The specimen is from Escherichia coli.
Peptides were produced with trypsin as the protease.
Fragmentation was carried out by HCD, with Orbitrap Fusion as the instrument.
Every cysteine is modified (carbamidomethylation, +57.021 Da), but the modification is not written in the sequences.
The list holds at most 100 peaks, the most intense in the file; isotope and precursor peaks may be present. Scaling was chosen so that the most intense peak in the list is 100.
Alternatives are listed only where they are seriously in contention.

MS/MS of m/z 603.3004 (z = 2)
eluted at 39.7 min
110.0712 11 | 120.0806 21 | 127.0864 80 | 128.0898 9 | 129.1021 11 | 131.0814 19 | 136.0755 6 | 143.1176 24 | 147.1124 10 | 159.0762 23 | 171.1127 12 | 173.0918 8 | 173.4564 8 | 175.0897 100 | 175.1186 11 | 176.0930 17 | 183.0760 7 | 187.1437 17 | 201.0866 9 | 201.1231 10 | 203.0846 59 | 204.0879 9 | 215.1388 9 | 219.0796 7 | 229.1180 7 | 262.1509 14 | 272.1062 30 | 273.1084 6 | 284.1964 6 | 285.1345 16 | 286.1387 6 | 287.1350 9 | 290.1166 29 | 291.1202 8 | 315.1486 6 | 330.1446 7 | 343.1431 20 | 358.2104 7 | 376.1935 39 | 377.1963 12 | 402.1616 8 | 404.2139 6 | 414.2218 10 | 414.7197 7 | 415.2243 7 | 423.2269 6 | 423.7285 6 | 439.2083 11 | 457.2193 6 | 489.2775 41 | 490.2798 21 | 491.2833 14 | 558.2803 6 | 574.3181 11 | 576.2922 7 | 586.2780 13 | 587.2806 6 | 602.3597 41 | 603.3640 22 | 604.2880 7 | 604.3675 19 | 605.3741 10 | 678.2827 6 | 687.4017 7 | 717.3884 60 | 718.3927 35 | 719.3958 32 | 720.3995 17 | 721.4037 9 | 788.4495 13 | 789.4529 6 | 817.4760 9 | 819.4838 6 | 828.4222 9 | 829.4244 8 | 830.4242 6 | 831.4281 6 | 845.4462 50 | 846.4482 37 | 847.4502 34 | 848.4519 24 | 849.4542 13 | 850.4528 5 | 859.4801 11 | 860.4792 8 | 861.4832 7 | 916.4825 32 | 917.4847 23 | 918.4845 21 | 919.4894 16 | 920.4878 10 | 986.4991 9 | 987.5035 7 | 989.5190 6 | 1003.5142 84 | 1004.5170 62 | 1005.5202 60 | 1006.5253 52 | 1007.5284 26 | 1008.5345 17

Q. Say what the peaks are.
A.
y(1) +R	175.1186
y(2) +S	262.1509
y(3) +N	376.1935
y(4) +L	489.2775
y(6) +DL	717.3884
y(7) +Q	845.4462
y(7) 2+	423.2269
y(8) +A	916.4825
y(9) +S	1003.5142
b(2) +AM	203.0846
b(3) +S	290.1166
y(7)-NH3	828.4222
y(7)-H2O 2+	414.2218
b(3)-H2O	272.1062
b(4)-H2O	343.1431
a(2)	175.0897
int SA-CO	131.0814
int SA	159.0762
int DL-CO	201.1231
int MS	219.0796
int DL	229.1180
int SAQ	287.1350
int SAQD	402.1616
a(2) isotope	176.0930
b(2) isotope	204.0879
b(3)-H2O isotope	273.1084
b(3) isotope	291.1202
y(3) isotope	377.1963
y(7)-H2O 2+ isotope	414.7197
y(7)-H2O 2+ 2nd isotope	415.2243
y(7) 2+ isotope	423.7285
y(4) isotope	490.2798
y(4) 2nd isotope	491.2833
y(6) isotope	718.3927
y(6) 2nd isotope	719.3958
y(6) 3rd isotope	720.3995
y(7)-NH3 isotope	829.4244
y(7)-NH3 2nd isotope	830.4242
y(7)-NH3 3rd isotope	831.4281
y(7) isotope	846.4482
y(7) 2nd isotope	847.4502
y(7) 3rd isotope	848.4519
y(8) isotope	917.4847
y(8) 2nd isotope	918.4845
y(8) 3rd isotope	919.4894
y(9) isotope	1004.5170
y(9) 2nd isotope	1005.5202
y(9) 3rd isotope	1006.5253

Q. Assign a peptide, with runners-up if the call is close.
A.
  AMSAQDLLNSR	99%